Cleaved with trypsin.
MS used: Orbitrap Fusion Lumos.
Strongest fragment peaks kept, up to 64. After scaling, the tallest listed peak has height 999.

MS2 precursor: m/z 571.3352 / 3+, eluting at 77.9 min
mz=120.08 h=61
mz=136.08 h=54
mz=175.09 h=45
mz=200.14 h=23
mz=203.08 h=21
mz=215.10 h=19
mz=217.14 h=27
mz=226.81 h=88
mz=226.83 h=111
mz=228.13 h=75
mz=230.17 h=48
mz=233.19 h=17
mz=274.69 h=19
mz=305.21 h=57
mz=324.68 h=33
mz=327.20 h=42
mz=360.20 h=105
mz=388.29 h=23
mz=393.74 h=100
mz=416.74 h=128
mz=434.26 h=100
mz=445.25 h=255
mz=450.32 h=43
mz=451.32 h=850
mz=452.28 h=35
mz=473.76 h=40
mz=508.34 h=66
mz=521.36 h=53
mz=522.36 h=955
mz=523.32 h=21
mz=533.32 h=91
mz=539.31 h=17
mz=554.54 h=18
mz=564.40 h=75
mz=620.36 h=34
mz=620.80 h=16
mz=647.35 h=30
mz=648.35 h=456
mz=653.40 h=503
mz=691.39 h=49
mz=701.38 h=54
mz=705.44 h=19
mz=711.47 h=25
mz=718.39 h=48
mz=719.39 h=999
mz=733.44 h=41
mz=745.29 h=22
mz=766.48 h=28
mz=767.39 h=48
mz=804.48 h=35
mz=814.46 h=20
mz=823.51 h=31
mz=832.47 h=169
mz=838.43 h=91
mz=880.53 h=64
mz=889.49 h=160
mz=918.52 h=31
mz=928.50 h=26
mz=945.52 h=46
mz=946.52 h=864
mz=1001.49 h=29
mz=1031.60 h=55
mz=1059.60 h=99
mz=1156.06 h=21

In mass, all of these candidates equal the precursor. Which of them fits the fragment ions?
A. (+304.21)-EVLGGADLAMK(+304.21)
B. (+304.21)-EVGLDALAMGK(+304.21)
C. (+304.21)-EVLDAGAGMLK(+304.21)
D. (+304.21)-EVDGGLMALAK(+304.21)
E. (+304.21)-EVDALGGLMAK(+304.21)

Candidate E: (+304.21)-EVDALGGLMAK(+304.21). Series b and y, matched ions: 8 for A, 6 for B, 8 for C, 5 for D and 15 for E.

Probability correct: 99%
Peak identities:
b4	719.39
y2	522.36
b7	946.52
y1	451.32
y3	653.40
b3	648.35
b5	832.47
b6	889.49
b1	434.26
b8	1059.60
b2	533.32
int(LGG)	228.13
y6	880.53
intact tag	305.21
a8	1031.60
b4-H2O	701.38
a4	691.39
int(MA-CO)	175.09
y3++	327.20
a5	804.48
a3	620.36
y5	823.51
a7	918.52
y4	766.48
b7-H2O	928.50
int(MA)	203.08
b5-H2O	814.46
int(VD)	215.10